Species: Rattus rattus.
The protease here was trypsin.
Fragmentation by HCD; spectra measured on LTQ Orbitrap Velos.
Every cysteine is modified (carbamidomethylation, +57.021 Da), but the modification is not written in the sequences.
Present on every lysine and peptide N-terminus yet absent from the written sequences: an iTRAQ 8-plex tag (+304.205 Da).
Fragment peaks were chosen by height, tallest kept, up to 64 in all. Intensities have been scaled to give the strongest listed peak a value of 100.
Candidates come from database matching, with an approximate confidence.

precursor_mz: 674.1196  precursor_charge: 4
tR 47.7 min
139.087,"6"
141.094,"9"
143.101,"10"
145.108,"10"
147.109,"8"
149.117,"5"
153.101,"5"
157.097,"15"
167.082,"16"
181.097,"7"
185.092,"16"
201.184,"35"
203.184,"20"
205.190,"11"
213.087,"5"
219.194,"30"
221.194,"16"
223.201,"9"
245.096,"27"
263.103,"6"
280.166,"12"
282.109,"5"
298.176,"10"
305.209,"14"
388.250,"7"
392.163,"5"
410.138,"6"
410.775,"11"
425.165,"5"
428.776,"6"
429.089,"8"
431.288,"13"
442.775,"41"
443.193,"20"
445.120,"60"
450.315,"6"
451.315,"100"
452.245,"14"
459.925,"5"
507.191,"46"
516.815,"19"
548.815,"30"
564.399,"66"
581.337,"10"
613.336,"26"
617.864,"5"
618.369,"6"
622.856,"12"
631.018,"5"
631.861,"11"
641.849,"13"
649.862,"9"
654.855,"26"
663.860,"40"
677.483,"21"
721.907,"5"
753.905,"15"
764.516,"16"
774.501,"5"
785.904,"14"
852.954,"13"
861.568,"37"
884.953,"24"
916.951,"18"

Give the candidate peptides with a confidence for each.
1. M[Oxidation]KPDETPM[Oxidation]FDPSLLK (prob. 99%)

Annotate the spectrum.
  451.315 y1
  564.399 y2
  507.191 int. PM[Oxidation]FD
  442.775 b2++
  663.860 b6++
  861.568 y5
  548.815 b4++
  245.096 int. PM[Oxidation]
  654.855 b6-H2O++
  613.336 b5++
  677.483 y3
  916.951 b10++
  167.082 int. PS-H2O
  185.092 int. PS
  764.516 y4
  157.097 int. PS-CO
  452.245 b1
  305.209 tag ion
  785.904 b8++
  431.288 y5++
  280.166 int. PSL-H2O
  298.176 int. PSL
  410.138 int. M[Oxidation]FD
  263.103 int. FD
  213.087 int. PD
  392.163 int. PM[Oxidation]F